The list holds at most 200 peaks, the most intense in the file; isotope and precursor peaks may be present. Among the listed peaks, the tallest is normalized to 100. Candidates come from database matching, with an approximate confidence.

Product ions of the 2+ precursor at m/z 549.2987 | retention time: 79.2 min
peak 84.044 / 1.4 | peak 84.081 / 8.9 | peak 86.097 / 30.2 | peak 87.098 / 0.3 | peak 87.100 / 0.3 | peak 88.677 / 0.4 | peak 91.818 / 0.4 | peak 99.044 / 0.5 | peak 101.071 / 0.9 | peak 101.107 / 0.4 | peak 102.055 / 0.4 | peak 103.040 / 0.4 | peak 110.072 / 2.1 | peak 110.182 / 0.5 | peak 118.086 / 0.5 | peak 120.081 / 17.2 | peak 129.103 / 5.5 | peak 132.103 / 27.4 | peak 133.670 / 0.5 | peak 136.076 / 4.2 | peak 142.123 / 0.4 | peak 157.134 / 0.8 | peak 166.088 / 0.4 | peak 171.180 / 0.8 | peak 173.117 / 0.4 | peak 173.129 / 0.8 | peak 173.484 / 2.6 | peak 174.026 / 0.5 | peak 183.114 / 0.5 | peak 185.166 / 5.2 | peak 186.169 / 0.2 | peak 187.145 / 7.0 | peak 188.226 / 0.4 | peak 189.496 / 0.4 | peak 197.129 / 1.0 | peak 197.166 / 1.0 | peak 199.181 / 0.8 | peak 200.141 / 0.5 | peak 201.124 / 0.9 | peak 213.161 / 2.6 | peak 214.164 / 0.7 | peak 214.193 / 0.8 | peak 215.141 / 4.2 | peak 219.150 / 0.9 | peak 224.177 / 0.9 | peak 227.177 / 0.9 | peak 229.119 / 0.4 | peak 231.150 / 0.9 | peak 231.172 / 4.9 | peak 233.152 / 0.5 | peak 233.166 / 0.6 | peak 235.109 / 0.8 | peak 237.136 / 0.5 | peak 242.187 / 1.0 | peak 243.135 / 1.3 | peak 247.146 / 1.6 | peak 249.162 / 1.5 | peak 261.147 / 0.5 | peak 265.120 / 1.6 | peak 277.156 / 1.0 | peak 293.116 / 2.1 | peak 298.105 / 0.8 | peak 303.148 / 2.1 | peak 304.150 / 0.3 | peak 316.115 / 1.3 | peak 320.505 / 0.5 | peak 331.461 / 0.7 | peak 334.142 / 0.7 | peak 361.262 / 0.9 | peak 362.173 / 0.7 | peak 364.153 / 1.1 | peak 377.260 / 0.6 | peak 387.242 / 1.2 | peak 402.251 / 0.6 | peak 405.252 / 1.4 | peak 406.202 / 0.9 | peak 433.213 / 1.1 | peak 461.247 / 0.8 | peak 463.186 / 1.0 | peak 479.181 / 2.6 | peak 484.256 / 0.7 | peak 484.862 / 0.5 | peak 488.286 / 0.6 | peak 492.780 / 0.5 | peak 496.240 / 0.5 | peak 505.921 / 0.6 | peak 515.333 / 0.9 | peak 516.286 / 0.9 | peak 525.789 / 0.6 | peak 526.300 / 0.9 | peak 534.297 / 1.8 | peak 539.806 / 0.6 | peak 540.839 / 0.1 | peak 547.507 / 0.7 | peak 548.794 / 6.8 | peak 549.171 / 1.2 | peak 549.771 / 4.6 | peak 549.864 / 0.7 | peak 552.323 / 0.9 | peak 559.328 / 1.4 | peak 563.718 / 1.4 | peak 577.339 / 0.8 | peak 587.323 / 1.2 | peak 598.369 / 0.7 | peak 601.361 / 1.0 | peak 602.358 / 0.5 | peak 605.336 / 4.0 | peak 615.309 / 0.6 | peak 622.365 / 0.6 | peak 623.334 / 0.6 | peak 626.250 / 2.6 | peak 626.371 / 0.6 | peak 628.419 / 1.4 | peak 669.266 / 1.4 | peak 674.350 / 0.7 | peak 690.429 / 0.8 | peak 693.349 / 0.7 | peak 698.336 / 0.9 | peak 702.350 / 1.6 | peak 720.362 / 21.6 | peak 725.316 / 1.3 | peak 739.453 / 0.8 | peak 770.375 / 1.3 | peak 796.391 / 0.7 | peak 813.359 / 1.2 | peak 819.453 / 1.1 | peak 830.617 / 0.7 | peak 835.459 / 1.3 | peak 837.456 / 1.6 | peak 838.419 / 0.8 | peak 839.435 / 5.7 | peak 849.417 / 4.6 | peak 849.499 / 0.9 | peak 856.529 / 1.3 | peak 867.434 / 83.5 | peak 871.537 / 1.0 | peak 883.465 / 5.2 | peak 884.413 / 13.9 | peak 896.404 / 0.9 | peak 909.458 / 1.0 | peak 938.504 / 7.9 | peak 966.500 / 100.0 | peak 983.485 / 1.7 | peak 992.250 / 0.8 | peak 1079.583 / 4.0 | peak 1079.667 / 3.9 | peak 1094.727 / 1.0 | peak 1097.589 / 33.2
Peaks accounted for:
ion	m/z
y1 +L	132.103
y2 +V	231.172
y6	693.349
b2 +KL	242.187
b3 +Y	405.252
b4 +E	534.297
b5 +A	605.336
b6 +D	720.362
b7 +F	867.434
b8 +V	966.500
y2-H2O	213.161
b2-H2O	224.177
b3-H2O	387.242
b4-H2O	516.286
b5-H2O	587.323
b6-H2O	702.350
b7-H2O	849.417
a1	101.107
a2	214.193
a3	377.260
a5	577.339
a7	839.435
a8	938.504
prec	1097.589
int(FV-CO)	219.150
int(FV)	247.146
int(LY-CO)	249.162
int(YE-CO)	265.120
int(LY)	277.156
int(YE)	293.116
int(EAD-H2O)	298.105
int(EAD)	316.115
int(ADF)	334.142
int(DFV)	362.173
int(YEA)	364.153
int(LYE)	406.202
int(ADFV)	433.213
int(EADF)	463.186
int(YEAD)	479.181
immonium E-H2O	84.044
immonium K-NH3	84.081
immonium L/I	86.097
immonium E	102.055
immonium F	120.081
immonium Y	136.076
immonium L/I+i	87.100
y2-H2O+i	214.164
What it could be:
1) KLYEADFVL [99%]
Modified residues: none
Molecular formula: C53H80N10O15
Mass error: +2.2 ppm
Matched intensity: 74%
Backbone bonds with an ion: 7 of 8
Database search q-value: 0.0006
Source protein: Carbohydrate sulfotransferase 12 (CHST12, Q9NRB3)
Organism: Homo sapiens
Observed mass: 1096.583 Da
Order taken from the database: K1-L2

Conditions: Sample: Homo sapiens. The sample: run type: fraction series; strain: SK-N-MC expressing HLA-A*02:01; material: cells; health: Ewing sarcoma; treatment: untreated; extract: HLA class I peptides (bb7.2 immunoprecipitation); fraction: 10. The workflow contained no protease digestion step. The instrument used was Orbitrap Fusion.